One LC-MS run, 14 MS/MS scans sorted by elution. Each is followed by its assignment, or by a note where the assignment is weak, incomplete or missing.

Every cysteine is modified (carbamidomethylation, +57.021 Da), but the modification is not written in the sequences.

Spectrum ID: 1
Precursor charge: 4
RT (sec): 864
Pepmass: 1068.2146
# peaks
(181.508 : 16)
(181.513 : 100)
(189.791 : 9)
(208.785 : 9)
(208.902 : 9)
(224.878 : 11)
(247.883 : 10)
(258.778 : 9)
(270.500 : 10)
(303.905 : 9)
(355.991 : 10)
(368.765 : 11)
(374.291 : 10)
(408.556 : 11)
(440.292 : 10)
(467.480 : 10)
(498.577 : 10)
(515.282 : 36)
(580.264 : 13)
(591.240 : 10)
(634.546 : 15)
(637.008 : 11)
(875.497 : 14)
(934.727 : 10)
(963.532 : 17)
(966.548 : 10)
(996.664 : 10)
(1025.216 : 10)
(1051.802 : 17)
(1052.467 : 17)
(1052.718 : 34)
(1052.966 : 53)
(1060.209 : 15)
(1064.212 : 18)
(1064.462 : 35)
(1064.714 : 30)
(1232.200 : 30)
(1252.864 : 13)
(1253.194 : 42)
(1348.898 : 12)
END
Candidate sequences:
* KVTADPMDEDMPSPPARHEPM(ox)DHDM(ox)SDNESTASTVAVAR | 0.40
Assignments:
  515.28 b5
  875.50 y9
  1052.97 b19++

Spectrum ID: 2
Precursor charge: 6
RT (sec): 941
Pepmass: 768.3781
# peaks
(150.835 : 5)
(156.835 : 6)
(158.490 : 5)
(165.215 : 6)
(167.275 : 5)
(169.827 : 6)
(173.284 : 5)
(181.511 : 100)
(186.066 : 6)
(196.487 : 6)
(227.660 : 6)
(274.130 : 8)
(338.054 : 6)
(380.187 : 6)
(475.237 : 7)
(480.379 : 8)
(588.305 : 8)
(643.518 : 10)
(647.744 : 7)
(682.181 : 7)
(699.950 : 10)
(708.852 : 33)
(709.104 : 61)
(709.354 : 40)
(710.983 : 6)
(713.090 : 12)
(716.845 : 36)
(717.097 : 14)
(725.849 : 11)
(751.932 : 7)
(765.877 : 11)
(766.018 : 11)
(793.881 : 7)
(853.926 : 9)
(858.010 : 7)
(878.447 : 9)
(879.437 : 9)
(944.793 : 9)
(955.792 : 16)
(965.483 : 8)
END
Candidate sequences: no reliable match

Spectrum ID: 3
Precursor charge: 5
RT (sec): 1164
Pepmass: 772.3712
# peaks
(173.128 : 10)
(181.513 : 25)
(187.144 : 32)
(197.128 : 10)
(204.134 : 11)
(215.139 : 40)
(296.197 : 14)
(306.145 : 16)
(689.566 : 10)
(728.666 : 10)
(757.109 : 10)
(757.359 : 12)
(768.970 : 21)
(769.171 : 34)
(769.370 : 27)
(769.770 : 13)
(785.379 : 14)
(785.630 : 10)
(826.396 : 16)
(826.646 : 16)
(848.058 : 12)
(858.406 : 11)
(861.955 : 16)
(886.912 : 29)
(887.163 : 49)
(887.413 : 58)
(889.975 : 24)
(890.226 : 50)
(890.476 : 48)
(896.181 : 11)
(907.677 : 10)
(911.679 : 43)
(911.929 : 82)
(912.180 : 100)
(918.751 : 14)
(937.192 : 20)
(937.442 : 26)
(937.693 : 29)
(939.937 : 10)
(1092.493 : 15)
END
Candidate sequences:
* LTVDEYLAAKPDPVYPFSRPVCGHM(ox)NADHLEDGK | 0.60
Assignments:
  187.14 a2
  197.13 b2-H2O
  204.13 y2
  215.14 b2
  296.20 b3-H2O
  768.97 precursor-NH3^5
  769.17 precursor-NH3^5 isotope
  769.37 precursor-NH3^5 2nd isotope
  848.06 y22+++
  918.75 y24+++

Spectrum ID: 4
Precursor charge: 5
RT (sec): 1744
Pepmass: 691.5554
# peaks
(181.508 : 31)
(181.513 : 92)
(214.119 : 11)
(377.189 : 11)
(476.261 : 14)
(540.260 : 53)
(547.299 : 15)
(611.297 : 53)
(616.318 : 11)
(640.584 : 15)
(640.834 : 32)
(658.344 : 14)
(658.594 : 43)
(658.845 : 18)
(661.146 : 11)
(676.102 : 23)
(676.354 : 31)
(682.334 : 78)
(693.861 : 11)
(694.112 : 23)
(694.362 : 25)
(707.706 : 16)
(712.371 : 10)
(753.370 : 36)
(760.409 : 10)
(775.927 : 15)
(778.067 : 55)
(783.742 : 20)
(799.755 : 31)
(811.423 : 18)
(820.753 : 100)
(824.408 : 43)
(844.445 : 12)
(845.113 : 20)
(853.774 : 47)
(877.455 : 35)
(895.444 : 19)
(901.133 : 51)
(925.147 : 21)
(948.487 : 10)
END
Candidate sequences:
* GLM(ox)LQLVRPRPGTDTPHFSPDQVAAAAAFM(ox)AR | 0.90
Chemical formula: C151H241N45O44S2; Mass error: -1.1 ppm
Assignments:
  214.12 AAA internal
  377.19 y7++
  476.26 y4-CH4SO
  540.26 y4
  547.30 y5-CH4SO
  611.30 y5
  682.33 y6
  753.37 y7
  760.41 y8-CH4SO
  775.93 b14++
  778.07 b21+++
  820.75 b22+++
  824.41 y8
  853.77 b23+++
  877.46 b24+++
  895.44 y9
  901.13 b25+++
  948.49 b27+++

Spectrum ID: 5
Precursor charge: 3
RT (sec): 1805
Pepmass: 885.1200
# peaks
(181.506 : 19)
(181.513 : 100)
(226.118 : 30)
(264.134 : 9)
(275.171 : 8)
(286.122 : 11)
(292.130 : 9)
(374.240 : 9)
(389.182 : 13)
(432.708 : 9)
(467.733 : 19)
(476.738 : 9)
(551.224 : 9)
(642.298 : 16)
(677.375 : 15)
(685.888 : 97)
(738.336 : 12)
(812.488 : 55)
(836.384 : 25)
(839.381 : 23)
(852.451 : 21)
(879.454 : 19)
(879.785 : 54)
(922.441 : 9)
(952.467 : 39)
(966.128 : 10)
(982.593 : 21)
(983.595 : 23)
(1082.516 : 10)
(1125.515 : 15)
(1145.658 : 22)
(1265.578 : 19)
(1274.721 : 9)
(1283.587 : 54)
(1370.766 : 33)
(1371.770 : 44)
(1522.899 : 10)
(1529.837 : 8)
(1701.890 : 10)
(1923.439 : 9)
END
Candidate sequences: not identified

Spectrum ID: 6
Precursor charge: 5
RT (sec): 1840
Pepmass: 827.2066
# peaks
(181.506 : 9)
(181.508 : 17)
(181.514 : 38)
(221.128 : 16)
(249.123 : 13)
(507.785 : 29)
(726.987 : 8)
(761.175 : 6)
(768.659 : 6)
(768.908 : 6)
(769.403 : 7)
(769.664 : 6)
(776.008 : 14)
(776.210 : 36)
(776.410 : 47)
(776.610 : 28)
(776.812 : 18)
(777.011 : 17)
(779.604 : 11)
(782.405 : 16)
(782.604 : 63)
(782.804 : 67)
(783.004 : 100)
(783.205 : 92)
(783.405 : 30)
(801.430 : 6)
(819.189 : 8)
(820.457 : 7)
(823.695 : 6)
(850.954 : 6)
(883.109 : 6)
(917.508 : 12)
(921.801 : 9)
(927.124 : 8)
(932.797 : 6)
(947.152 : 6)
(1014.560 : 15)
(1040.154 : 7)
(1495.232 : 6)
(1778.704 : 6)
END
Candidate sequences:
* VPEAVCLPSM(ox)TYHEAWELSYFGANVLHPRTTLPAMK | 0.60
Assignments:
  507.79 y9++
  917.51 y8
  1014.56 y9
  1040.15 b27+++

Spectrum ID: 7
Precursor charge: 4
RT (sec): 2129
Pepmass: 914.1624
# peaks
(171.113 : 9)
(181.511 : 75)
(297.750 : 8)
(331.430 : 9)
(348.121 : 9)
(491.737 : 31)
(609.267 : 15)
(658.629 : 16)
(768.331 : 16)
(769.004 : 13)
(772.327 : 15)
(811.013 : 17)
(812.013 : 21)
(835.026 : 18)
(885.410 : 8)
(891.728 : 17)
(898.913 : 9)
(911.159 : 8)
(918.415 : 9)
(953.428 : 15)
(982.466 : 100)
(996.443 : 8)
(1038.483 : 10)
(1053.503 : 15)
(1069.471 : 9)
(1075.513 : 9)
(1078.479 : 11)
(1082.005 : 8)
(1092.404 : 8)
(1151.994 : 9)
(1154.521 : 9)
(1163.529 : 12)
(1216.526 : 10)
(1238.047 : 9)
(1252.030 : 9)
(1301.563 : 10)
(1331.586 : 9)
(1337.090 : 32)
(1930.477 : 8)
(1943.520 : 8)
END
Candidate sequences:
* AVPAMSMAWLHKDSPM(ox)AYASYM(ox)EAPLYMTSDR | 0.15
* AVPAMSM(ox)AWLHKDSPMAYASYM(ox)EAPLYMTSDR | 0.10
* AVPAM(ox)SMAWLHKDSPMAYASYM(ox)EAPLYMTSDR | 0.10
* AVPAMSM(ox)AWLHKDSPM(ox)AYASYMEAPLYMTSDR | 0.10
Same sequence; the site is what is uncertain.
Assignments (best match):
  171.11 b2
  348.12 M(ox)EA internal
  491.74 y8++
  609.27 y5
  772.33 y6
  885.41 y7
  982.47 y8
  1053.50 y9
  1154.52 b21-NH3++

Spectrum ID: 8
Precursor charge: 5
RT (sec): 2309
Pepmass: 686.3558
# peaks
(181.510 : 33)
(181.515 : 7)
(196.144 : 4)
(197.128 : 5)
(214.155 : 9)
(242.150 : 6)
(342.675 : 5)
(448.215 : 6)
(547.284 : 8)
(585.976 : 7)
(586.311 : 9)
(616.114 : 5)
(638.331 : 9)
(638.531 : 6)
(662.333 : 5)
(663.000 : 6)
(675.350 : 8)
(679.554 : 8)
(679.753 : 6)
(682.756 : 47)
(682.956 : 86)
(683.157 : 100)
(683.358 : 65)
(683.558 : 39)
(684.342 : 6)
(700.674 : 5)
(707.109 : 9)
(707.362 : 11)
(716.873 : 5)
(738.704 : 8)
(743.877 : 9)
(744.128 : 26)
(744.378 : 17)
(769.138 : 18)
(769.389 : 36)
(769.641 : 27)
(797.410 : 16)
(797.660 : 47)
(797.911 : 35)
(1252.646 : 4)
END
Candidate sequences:
* QIITFEDRIVIDNDNRPTLTLFEHVEGSR | 0.80
Assignments:
  214.16 a2
  242.15 b2
  342.68 y6++
  448.22 y4
  547.28 y5
  585.98 y15+++
  586.31 y15+++ isotope
  662.33 y17+++
  682.76 precursor-H2O^5
  682.96 precursor-NH3^5
  683.16 precursor-NH3^5 isotope
  683.36 precursor-NH3^5 2nd isotope
  683.56 precursor-NH3^5 3rd isotope
  684.34 y6
  700.67 y18+++

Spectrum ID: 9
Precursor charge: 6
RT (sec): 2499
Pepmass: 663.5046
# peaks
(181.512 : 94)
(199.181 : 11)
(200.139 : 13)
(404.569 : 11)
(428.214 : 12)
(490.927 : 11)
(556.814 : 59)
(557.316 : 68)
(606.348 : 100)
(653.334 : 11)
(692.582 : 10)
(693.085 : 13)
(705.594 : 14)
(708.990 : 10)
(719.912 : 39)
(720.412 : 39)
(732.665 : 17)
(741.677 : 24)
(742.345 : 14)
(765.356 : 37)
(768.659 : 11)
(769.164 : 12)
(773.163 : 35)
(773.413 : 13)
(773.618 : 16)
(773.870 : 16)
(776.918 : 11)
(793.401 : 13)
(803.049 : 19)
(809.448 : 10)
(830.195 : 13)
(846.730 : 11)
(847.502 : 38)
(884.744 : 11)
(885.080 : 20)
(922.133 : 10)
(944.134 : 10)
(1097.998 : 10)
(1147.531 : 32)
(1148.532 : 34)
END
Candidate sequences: none found

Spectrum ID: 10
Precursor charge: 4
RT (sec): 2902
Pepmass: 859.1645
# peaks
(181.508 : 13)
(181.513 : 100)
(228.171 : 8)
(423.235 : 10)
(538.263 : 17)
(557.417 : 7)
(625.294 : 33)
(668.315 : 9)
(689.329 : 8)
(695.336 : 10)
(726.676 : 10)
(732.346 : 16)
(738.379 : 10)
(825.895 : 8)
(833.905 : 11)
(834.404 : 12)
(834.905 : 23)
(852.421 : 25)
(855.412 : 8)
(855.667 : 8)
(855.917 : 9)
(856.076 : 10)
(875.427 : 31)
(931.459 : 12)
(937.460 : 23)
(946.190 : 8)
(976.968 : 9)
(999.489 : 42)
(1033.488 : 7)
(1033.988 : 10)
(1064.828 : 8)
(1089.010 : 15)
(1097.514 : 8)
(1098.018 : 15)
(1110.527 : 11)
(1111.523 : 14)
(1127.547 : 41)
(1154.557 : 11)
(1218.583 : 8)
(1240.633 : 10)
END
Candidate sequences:
* VKPFICTM(ox)PM(ox)RLDSGWNQIQFNLSDFTR | 0.85
Chemical formula: C152H233N41O44S3; Mass error: -3.7 ppm
Assignments:
  228.17 b2
  423.24 y3
  538.26 y4
  625.29 y5
  689.33 b17+++
  738.38 y6
  834.40 y7-H2O
  834.91 y13++
  852.42 y7
  999.49 y8
  1033.49 b17++
  1033.99 b17++ isotope
  1089.01 b18-NH3++
  1097.51 b18++
  1098.02 b18++ isotope
  1110.53 y9-NH3
  1111.52 y9-NH3 isotope
  1127.55 y9
  1240.63 y10

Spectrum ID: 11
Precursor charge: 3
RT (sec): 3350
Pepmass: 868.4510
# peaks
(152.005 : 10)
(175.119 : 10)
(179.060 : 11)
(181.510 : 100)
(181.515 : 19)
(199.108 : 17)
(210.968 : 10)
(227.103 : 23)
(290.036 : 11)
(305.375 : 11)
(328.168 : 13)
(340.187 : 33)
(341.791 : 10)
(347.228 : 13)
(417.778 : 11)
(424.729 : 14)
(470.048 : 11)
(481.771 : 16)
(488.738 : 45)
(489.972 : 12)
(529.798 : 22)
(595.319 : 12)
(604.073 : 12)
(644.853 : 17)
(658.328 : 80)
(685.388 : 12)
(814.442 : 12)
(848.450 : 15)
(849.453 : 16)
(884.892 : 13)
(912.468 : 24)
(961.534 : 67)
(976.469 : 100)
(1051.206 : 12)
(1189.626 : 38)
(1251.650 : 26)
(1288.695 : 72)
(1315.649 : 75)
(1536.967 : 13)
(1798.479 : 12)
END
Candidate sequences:
* KGDAVTIYLPMVPELPAAM(ox)LACAR | 0.90
Chemical formula: C115H191N29O33S3; Mass error: -0.4 ppm
Assignments:
  175.12 y1
  199.11 PE-CO internal
  227.10 PE internal
  328.17 PMV internal
  340.19 PEL internal
  424.73 b8++
  488.74 y9++
  529.80 b10++
  595.32 b11++
  644.85 b12++
  658.33 y12++
  685.39 b7
  814.44 b15++
  848.45 b8
  849.45 b8 isotope
  912.47 y9-CH4SO
  961.53 b9
  976.47 y9
  1189.63 b11
  1251.65 y12-CH4SO
  1288.70 b12
  1315.65 y12

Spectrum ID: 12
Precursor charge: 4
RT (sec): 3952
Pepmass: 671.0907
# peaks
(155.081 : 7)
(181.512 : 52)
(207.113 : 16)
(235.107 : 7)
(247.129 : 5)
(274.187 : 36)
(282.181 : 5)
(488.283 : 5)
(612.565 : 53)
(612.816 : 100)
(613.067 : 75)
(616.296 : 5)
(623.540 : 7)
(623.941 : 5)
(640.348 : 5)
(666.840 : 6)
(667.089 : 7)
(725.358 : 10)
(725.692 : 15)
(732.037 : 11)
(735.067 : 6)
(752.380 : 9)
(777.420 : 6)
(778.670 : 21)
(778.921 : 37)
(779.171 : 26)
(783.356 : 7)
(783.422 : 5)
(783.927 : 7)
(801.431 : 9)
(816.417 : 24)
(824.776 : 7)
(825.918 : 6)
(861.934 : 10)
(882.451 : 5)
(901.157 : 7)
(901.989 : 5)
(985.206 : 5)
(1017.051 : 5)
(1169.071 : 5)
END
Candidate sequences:
* FSPGVLDLMAFAEHEDLAHIVDVR | 0.60
Assignments:
  207.11 a2
  235.11 b2
  274.19 y2
  488.28 y4
  612.57 y22++++
  612.82 y22++++ isotope
  613.07 y22++++ 2nd isotope
  666.84 precursor-NH3++++
  667.09 precursor-NH3++++ isotope
  752.38 y13++
  816.42 y22+++
  825.92 y14++

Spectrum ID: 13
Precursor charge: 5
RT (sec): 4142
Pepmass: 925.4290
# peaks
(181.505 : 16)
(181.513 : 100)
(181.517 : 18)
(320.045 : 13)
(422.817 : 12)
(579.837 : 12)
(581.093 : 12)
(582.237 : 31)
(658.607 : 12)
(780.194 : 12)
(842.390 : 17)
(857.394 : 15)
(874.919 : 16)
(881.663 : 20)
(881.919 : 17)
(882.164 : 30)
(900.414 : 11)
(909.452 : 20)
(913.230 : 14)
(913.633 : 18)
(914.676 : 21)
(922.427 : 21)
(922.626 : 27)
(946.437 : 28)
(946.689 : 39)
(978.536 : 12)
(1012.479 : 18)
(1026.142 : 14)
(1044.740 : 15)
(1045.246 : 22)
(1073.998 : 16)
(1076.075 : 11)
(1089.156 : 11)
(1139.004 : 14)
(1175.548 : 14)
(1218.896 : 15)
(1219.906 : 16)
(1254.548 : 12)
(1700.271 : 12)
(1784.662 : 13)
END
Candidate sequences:
* WFDPNHSDQMVQEFREEVMTLADLRHPNVMQFLGACM(ox)K | 0.60
Assignments:
  582.24 y5
  842.39 y7
  909.45 y15++

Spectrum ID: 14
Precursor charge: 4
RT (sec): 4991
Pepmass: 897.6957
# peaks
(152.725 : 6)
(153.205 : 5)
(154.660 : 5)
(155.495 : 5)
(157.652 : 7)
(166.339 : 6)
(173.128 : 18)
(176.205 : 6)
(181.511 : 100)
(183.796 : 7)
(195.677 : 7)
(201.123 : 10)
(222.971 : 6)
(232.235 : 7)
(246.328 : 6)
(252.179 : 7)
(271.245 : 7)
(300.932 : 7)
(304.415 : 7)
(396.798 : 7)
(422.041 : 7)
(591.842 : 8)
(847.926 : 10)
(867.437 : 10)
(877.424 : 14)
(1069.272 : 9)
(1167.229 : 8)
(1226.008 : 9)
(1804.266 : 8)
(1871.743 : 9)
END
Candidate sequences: unassigned

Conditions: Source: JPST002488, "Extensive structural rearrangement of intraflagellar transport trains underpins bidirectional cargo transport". organism=Chlamydomonas reinhardtii. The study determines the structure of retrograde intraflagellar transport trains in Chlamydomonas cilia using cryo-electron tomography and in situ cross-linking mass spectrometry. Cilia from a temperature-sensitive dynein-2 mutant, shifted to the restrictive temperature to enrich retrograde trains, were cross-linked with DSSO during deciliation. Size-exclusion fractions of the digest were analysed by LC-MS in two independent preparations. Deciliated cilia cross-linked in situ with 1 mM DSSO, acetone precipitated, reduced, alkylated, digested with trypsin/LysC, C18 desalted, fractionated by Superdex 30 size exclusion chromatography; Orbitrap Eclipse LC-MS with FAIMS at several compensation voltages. Sample conditions: strain: CC-4422 (dhc1b-3, mt+); genotype: dhc1b-3 temperature-sensitive dynein-2 heavy chain mutant; material: cilia; treatment: 34 °C for 10 hours, in situ DSSO cross-linking; medium: Tris-acetate-phosphate (TAP); extract: DSSO cross-linked peptides, size exclusion chromatography fraction; fraction: SEC A4. Protease for the digest: trypsin. Source instrument: Orbitrap Eclipse.